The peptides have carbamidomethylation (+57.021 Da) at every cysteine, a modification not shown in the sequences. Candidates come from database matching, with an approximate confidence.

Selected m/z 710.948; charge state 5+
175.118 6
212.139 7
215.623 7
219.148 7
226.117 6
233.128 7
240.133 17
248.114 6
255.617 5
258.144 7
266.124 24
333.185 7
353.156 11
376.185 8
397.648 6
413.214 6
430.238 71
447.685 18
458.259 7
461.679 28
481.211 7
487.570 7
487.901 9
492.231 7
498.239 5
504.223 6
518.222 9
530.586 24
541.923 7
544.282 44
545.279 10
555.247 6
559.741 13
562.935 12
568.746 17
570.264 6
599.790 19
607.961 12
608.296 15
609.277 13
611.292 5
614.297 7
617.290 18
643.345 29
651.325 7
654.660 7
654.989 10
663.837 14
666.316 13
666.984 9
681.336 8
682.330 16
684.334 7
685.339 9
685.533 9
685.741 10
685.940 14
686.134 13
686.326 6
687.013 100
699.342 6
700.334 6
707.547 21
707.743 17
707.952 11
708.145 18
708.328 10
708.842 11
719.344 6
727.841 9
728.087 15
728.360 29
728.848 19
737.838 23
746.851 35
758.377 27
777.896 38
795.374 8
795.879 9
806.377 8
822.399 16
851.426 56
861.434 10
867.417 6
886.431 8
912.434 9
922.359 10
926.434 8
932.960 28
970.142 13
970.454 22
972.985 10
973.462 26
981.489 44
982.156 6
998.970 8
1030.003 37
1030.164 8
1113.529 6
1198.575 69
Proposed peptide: AGHSQCSGHLTVKEPPYFVEKPQSQDVNPGTR (secure)
Elemental formula: C153H236N46O50S
Intensity explained: 71%
Bond coverage: 23 of 31
Protein: Titin (Ttn, A2ASS6)
Position in protein: 5641-5672
Protein's organism: Mus musculus
Order not fixed by the main ion series: A1-H3, C6-H9, V12-K13, P22-Q23, G30-T31
Ion assignments: 687.01 [y18+++], 430.24 [y4+], 1198.58 [y11+], 851.43 [y15++], 544.28 [y5+], 981.49 [y17++], 777.90 [y14++], 1030.00 [y18++], 746.85 [b14++], 728.36 [y13++], 643.35 [y6+], 932.96 [y16++], 461.68 [b9++], 758.38 [y7+], 973.46 [y9+], 530.59 [b15+++], 266.12 [b3+], 737.84 [b14-H2O++], 707.55 [precursor-NH3^5], 599.79 [y11++], 617.29 [b17+++], 240.13 [int. KE-H2O], 707.74 [precursor-NH3^5 isotope], 568.75 [b11++], 682.33 [b13++], 663.84 [y12++], 666.32 [b18+++], 559.74 [b11-H2O++], 609.28 [b12-H2O++], 562.94 [b16+++], 353.16 [b4+], 972.99 [y17-NH3++], 922.36 [b9+], 654.99 [y17+++ isotope], 518.22 [b10++], 795.88 [b15++ isotope], 998.97 [b18++], 886.43 [y8+], 376.19 [int. FVE], 795.37 [b15++], 215.62 [y4++], 654.66 [y17+++], 481.21 [b5+], 333.19 [y3+], 458.26 [int. TVKE], 258.14 [int. KE], 226.12 [int. PQ], 175.12 [y1+], 699.34 [b19+++], 719.34 [y13-H2O++], 248.11 [b3-H2O+], 413.21 [y4-NH3+], 498.24 [b14+++]

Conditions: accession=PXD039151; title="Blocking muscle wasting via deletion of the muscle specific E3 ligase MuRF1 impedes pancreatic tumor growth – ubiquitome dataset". Species of origin: Mus musculus. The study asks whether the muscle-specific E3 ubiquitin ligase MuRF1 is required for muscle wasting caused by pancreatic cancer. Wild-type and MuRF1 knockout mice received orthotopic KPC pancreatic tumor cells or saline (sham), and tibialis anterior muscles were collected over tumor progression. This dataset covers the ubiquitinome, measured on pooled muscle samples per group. The sample: material: tibialis anterior muscle (pooled); extract: diGly (K-ε-GG) ubiquitin remnant peptide enrichment. Protein cleavage by trypsin. Instrument: Orbitrap Fusion Lumos (fragmentation by HCD).